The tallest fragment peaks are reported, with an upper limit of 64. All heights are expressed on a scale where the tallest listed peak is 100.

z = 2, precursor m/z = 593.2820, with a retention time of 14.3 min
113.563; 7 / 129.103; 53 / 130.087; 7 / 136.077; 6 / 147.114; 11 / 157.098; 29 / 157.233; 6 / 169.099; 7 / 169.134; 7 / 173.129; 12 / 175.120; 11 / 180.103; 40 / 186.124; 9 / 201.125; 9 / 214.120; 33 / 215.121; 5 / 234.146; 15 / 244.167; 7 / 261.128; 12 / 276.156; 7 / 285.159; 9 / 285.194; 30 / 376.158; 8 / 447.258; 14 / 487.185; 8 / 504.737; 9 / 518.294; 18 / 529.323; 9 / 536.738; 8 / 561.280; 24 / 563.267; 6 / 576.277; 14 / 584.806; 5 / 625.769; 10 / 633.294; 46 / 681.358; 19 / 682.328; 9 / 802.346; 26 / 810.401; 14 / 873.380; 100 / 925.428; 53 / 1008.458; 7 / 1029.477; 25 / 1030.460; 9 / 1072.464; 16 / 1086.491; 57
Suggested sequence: IM[Oxidation]DEYAGGVSK (99%)
Mods: oxidation on M2
Formula: C50H80N12O19S
Calculated mass: 1184.5383 Da
Intensity explained: 41%
Bond coverage: 8 of 10
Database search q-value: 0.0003
Annotation:
- y1 +K, 147.114
- y2 +S, 234.146
- y5 +GGV, 447.258
- y6 +A, 518.294
- y7 +Y, 681.358
- y8 +E, 810.401
- y9 +D, 925.428
- y10 +M[Oxidation], 1072.464
- y10++, 536.738
- b2 +IM[Oxidation], 261.128
- b3 +D, 376.158
- y1-H2O, 129.103
- y1-NH3, 130.087
- y10-CH4SO++, 504.737
- b4-H2O, 487.185
- precursor-CH4SO++, 561.280
- int. GGV, 214.120
- int. AGGV, 285.159
- imm Y, 136.077
- int. GGV isotope, 215.121

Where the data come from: The sample: material: cells; genotype: wild type; treatment: electron donor: methanol; dose: 20 mM; medium: sulfate basal medium with cobalt and vitamin B12; time: mid-exponential phase. The proteins had been digested by trypsin. The mass spectrometer used was Orbitrap Exploris 480, with HCD as the fragmentation method.